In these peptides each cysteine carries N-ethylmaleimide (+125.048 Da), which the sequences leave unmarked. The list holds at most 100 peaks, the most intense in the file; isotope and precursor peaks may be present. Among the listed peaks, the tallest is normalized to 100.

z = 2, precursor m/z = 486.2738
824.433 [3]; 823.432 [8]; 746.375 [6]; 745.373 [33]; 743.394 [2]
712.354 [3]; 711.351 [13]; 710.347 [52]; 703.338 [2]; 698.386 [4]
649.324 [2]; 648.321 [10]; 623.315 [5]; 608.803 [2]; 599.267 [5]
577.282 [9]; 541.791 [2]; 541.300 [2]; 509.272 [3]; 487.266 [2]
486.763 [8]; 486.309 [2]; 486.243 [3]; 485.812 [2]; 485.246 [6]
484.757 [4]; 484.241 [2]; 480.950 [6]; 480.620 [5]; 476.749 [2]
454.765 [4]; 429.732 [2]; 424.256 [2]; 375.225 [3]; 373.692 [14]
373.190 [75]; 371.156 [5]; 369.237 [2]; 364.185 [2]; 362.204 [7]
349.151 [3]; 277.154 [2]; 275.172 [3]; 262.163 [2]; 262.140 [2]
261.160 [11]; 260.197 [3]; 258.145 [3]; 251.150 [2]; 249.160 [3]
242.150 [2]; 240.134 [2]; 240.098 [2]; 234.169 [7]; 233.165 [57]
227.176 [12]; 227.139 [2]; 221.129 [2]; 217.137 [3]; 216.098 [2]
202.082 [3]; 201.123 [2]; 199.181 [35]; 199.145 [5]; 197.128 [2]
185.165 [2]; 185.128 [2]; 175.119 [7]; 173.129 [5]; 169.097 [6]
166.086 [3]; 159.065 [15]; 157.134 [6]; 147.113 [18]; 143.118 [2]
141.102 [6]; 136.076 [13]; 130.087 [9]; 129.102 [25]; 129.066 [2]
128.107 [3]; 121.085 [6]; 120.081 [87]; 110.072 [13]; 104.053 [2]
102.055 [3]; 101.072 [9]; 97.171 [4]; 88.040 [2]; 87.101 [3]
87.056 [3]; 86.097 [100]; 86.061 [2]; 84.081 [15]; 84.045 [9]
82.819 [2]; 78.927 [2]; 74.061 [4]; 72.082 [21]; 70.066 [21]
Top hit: LLPASDLDK
P(correct): 99%
Modified residues: none
Molecular formula: C43H74N10O15
Mass error: -0.5 ppm
Matched intensity: 44%
Cleavages seen: 7 of 8
Protein: Coiled-coil and C2 domain-containing protein 1-like (l(2)gd1, Q9VKJ9)
Protein positions: 68-76
Peak identities: 70.066 immonium P, 84.081 immonium K-NH3, 86.097 immonium L/I, 87.101 immonium L/I isotope, 88.040 immonium D, 129.102 y1-H2O, 130.087 y1-NH3, 147.113 y1, 199.181 a2, 227.176 b2, 262.140 y2, 364.185 y7-H2O++, 371.156 PASD internal, 373.190 y7++, 373.692 y7++ isotope, 375.225 y3, 429.732 y8++, 484.241 PASDL internal, 577.282 y5, 599.267 PASDLD internal, 648.321 y6, 649.324 y6 isotope, 745.373 y7, 746.375 y7 isotope

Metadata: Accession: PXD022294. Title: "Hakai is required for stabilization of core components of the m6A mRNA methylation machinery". Sample from Drosophila melanogaster. The sample: strain: S2R+; material: cells; genotype: control knockdown (lacZ dsRNA). Digestion of the proteins employed trypsin. Precursors were fragmented using HCD; instrument: Q Exactive Plus.